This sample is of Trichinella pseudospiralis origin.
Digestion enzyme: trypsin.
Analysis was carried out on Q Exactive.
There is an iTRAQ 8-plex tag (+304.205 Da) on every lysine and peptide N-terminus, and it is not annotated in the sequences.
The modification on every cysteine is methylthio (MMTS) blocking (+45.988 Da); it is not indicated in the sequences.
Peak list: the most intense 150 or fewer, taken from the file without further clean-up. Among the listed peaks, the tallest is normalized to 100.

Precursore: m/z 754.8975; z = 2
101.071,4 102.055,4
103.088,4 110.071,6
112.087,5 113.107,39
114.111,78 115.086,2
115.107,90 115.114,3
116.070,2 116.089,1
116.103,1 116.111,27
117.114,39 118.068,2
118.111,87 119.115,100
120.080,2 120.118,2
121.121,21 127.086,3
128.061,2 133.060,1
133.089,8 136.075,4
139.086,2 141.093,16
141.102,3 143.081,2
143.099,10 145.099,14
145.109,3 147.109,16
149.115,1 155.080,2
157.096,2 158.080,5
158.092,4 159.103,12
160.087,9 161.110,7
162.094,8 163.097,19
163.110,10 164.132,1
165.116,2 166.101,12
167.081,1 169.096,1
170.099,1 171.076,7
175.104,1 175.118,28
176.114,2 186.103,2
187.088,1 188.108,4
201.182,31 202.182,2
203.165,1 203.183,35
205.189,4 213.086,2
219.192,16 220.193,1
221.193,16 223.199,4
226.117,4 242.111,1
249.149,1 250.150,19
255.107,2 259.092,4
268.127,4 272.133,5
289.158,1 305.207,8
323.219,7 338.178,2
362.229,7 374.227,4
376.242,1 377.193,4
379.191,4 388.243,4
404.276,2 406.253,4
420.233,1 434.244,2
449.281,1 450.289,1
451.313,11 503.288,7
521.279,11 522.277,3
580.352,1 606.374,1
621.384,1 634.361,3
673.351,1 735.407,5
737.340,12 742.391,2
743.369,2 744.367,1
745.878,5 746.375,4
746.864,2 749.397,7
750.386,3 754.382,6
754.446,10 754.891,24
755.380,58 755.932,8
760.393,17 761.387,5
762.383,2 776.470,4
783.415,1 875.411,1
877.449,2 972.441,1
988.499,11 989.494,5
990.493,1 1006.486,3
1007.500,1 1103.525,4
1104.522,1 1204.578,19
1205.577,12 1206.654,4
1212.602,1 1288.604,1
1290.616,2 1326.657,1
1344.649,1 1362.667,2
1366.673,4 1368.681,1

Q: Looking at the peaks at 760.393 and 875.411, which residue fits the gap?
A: A difference of 115.018 is observed; it matches aspartate (D), residue mass 115.027.

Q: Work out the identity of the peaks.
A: imm. Q at 101.071, imm. E at 102.055, imm. R-NH3 at 112.087, reporter ion at 113.107, reporter ion at 114.111, reporter ion at 115.107, reporter ion at 115.114, reporter ion at 116.103, reporter ion at 116.111, reporter ion at 117.114, reporter ion at 118.111, reporter ion at 119.115, reporter ion at 120.118, reporter ion at 121.121, y1-NH3 at 158.092, y1 at 175.118, y2-NH3 at 272.133, y2 at 289.158, whole tag at 305.207, b1 at 406.253, y4 at 503.288, b2 at 521.279, a3 at 606.374, b3 at 634.361, y6-H2O at 742.391, y6-NH3 at 743.369, y6-NH3 isotope at 744.367, p-H2O^2+ at 745.878, p-H2O^2+ isotope at 746.375, b4 at 749.397, p^2+ at 754.891, y6 at 760.393, y7 at 875.411, b5 at 877.449, y8 at 988.499, b6 at 1006.486, y9 at 1103.525, y9 isotope at 1104.522

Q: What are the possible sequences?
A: TDLDQETLNR, probability 99%

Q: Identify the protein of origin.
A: Intermediate filament protein ifa-1 (ifa-1, A0A0V1F7E5), residues 278 to 287.

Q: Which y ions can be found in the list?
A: y1, y2, y4, y6, y7, y8 and y9.